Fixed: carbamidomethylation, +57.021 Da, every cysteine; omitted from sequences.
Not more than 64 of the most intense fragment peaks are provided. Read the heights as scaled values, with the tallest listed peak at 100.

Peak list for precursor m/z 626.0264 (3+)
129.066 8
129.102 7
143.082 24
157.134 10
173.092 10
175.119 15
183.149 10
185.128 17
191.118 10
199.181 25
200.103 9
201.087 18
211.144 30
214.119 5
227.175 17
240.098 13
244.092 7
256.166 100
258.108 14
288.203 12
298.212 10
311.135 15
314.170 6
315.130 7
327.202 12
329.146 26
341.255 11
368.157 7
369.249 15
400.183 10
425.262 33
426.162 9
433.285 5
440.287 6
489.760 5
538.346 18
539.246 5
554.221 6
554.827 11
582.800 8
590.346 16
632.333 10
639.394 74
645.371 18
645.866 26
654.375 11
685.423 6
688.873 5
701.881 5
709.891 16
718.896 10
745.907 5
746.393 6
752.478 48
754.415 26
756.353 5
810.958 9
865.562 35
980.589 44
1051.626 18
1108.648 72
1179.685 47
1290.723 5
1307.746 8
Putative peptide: AALLAEQAGADLITLHLR (secure)
Modifications: none
Theoretical neutral mass: 1875.0578 Da
Error: -0.2 ppm
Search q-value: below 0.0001
Source protein: Pyridoxine 5'-phosphate synthase (pdxJ, Q0K8N6)
Position in protein: 36-53
Taxon: Cupriavidus necator
Neutral mass: 1875.057 Da
Residues the ladder does not order: none
Peak assignments: 175.119 y1; 288.203 y2; 425.262 y3; 538.346 y4; 639.394 y5; 752.478 y6; 865.562 y7; 433.285 y7(2+); 980.589 y8; 1051.626 y9; 1108.648 y10; 554.827 y10(2+); 1179.685 y11; 590.346 y11(2+); 1307.746 y12; 654.375 y12(2+); 718.896 y13(2+); 754.415 y14(2+); 810.958 y15(2+); 143.082 b2; 256.166 b3; 369.249 b4; 440.287 b5; 1290.723 y12-NH3; 645.371 y12-H2O(2+); 645.866 y12-NH3(2+); 709.891 y13-H2O(2+); 745.907 y14-NH3(2+); 341.255 a4; 129.066 int(AG); 157.134 int(AL-CO); 173.092 int(AE-CO); 185.128 int(AL); 199.181 int(LL-CO); 200.103 int(QA); 201.087 int(AE); 227.175 int(LL); 240.098 int(EQ-H2O); 244.092 int(GAD); 258.108 int(EQ); 298.212 int(ALL); 311.135 int(AEQ-H2O); 314.170 int(LAE); 315.130 int(AGAD); 329.146 int(AEQ); 400.183 int(AEQA)

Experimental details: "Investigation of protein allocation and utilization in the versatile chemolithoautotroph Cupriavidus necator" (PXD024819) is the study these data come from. The material is from Cupriavidus necator H16. Conditions of this sample: strain: H16 (DSM 428); genome: GCA_000009285.2; material: whole cells; setting: chemostat steady state; medium: minimal medium, ammonium limitation (fructose carbon source); dilution rate: 0.20 per hour. Digestion protease: trypsin. Setup: Q Exactive HF, HCD.